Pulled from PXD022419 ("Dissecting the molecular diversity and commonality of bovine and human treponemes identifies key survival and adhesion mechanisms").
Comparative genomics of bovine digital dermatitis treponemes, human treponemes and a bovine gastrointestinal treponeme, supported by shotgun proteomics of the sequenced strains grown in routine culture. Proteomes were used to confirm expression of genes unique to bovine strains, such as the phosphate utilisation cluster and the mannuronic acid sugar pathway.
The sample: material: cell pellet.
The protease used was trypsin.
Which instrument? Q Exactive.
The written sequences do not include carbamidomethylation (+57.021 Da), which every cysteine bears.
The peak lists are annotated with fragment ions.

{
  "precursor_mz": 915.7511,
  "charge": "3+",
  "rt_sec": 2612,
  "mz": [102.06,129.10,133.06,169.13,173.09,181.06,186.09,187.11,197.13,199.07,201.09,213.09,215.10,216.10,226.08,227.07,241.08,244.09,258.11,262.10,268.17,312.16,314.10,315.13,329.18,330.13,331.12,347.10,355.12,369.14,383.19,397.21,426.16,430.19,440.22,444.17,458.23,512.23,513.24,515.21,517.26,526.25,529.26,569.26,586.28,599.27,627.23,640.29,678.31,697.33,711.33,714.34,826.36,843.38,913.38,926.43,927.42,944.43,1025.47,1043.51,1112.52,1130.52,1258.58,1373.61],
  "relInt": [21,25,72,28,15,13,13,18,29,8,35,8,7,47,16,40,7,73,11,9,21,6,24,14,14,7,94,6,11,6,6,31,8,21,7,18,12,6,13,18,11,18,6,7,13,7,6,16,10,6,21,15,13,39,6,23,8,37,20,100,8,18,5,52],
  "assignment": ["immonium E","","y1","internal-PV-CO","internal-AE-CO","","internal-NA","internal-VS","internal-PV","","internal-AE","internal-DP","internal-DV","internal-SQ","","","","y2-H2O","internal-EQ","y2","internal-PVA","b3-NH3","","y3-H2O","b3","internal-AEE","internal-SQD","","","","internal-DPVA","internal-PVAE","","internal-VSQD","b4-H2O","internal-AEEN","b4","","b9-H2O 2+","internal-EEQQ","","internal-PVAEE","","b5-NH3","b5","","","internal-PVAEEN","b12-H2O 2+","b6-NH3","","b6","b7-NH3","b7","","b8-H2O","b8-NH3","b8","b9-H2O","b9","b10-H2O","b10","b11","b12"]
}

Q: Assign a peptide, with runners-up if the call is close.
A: KAEEQQETVSQDVVSDPVAEENAEN
Match confidence: very high, 99%

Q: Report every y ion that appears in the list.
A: y1 and y2.

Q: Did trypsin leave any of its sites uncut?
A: The missed-cleavage count is 1, with no cut after K1.

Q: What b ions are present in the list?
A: b3, b4, b5, b6, b7, b8, b9, b10, b11 and b12.

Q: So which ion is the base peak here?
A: The peak at m/z 1043.51 is assigned to b9, which represents the first 9 residues (KAEEQQETV), charge 1+.